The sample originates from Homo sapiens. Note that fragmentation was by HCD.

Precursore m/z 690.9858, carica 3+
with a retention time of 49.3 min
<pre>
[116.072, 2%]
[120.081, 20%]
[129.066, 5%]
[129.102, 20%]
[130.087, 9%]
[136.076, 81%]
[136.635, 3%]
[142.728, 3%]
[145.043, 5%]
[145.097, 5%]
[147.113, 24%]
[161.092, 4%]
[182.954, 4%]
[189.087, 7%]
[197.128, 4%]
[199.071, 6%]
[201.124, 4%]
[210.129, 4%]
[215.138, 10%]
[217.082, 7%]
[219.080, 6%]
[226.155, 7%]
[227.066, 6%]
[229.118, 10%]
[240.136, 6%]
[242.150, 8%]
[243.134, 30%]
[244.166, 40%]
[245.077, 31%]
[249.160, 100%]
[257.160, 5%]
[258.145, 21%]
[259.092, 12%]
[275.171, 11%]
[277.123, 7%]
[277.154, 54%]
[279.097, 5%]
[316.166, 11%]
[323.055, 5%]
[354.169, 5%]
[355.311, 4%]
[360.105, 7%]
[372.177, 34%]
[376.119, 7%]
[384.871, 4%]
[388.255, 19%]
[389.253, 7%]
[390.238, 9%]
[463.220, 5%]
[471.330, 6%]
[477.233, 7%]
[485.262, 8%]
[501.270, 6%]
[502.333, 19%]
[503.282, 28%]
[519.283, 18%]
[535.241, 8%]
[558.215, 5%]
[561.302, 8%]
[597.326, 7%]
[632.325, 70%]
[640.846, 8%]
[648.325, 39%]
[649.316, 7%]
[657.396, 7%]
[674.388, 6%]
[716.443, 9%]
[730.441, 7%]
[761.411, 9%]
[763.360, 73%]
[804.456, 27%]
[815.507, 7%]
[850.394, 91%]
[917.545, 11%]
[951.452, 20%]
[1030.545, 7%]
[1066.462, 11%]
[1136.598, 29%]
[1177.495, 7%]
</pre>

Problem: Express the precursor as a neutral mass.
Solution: 2069.936 Da, calculated as (m/z − 1.00728) × 3.

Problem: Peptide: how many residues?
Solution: Residues: 17.

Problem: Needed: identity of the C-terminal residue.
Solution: K = lysine.

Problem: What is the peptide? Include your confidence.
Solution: YIIEEIDEDTSMEDLQK 99%

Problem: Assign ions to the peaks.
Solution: 249.160 a2 | 850.394 y7 | 136.076 Imm-Y | 763.360 y6 | 632.325 y5 | 277.154 b2 | 648.325 b5 | 372.177 int. IEE | 245.077 int. DE | 243.134 int. IE | 503.282 y4 | 147.113 y1 | 258.145 y2-NH3 | 129.102 y1-H2O | 951.452 y8 | 388.255 y3 | 519.283 b4 | 259.092 int. EE | 1066.462 y9 | 275.171 y2 | 215.138 int. IE-CO | 229.118 int. ID | 761.411 b6 | 390.238 b3 | 130.087 y1-NH3 | 242.150 int. LQ | 485.262 int. IIEE | 189.087 int. TS | 360.105 int. DED | 1177.495 y10-H2O | 217.082 int. DT | 376.119 int. MED | 227.066 int. DE-H2O | 199.071 int. DT-H2O | 219.080 int. SM | 501.270 b4-H2O | 257.160 y2-H2O | 201.124 int. ID-CO | 161.092 int. TS-CO

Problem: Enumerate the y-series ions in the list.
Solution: y1, y2, y3, y4, y5, y6, y7, y8 and y9.

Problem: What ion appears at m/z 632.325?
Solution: The signal at m/z 632.325 is annotated y5: the last 5 residues (EDLQK), charge 1+.

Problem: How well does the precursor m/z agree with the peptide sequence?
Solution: That is an error of +0.2 ppm, since the calculated m/z is 690.9856.

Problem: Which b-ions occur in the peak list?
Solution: b2, b3, b4, b5 and b6.